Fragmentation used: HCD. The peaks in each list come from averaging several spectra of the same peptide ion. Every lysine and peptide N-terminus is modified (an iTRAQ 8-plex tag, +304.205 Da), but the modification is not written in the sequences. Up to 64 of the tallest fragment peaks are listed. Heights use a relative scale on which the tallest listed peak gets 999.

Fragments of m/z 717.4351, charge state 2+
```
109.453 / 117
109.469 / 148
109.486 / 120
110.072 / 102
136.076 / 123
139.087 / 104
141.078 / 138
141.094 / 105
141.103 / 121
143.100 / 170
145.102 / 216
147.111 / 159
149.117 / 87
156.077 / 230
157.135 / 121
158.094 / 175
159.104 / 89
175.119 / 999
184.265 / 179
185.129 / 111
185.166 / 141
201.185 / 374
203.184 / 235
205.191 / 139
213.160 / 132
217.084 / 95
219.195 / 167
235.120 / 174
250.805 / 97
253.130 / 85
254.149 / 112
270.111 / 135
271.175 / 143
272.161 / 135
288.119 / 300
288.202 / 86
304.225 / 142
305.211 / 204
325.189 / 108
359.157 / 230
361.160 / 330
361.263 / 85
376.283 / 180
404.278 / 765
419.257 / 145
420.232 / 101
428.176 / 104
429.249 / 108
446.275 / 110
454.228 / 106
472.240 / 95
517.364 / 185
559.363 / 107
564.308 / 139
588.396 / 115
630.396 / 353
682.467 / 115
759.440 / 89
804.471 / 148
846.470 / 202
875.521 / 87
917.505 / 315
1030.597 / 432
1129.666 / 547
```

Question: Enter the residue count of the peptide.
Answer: Residues: 11.

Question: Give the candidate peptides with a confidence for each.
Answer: VIASEALSAIR
Probability: 99%

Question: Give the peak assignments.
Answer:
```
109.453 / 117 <unassigned>
109.469 / 148 <unassigned>
109.486 / 120 <unassigned>
110.072 / 102 <unassigned>
136.076 / 123 <unassigned>
139.087 / 104 <unassigned>
141.078 / 138 <unassigned>
141.094 / 105 <unassigned>
141.103 / 121 <unassigned>
143.100 / 170 <unassigned>
145.102 / 216 <unassigned>
147.111 / 159 <unassigned>
149.117 / 87 <unassigned>
156.077 / 230 <unassigned>
157.135 / 121 <unassigned>
158.094 / 175 <y1-NH3>
159.104 / 89 <unassigned>
175.119 / 999 <y1>
184.265 / 179 <unassigned>
185.129 / 111 <unassigned>
185.166 / 141 <unassigned>
201.185 / 374 <unassigned>
203.184 / 235 <unassigned>
205.191 / 139 <unassigned>
213.160 / 132 <unassigned>
217.084 / 95 <unassigned>
219.195 / 167 <unassigned>
235.120 / 174 <unassigned>
250.805 / 97 <unassigned>
253.130 / 85 <unassigned>
254.149 / 112 <IAS-H2O internal>
270.111 / 135 <ASE-H2O internal>
271.175 / 143 <y2-NH3>
272.161 / 135 <IAS internal>
288.119 / 300 <ASE internal>
288.202 / 86 <y2>
304.225 / 142 <unassigned>
305.211 / 204 <whole tag>
325.189 / 108 <unassigned>
359.157 / 230 <ASEA internal>
361.160 / 330 <unassigned>
361.263 / 85 <unassigned>
376.283 / 180 <a1>
404.278 / 765 <b1>
419.257 / 145 <unassigned>
420.232 / 101 <unassigned>
428.176 / 104 <unassigned>
429.249 / 108 <y4-NH3>
446.275 / 110 <y4>
454.228 / 106 <unassigned>
472.240 / 95 <unassigned>
517.364 / 185 <b2>
559.363 / 107 <y5>
564.308 / 139 <unassigned>
588.396 / 115 <b3>
630.396 / 353 <y6>
682.467 / 115 <unassigned>
759.440 / 89 <y7>
804.471 / 148 <b5>
846.470 / 202 <y8>
875.521 / 87 <b6>
917.505 / 315 <y9>
1030.597 / 432 <y10>
1129.666 / 547 <unassigned>
```

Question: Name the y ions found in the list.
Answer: y1, y2, y4, y5, y6, y7, y8, y9 and y10.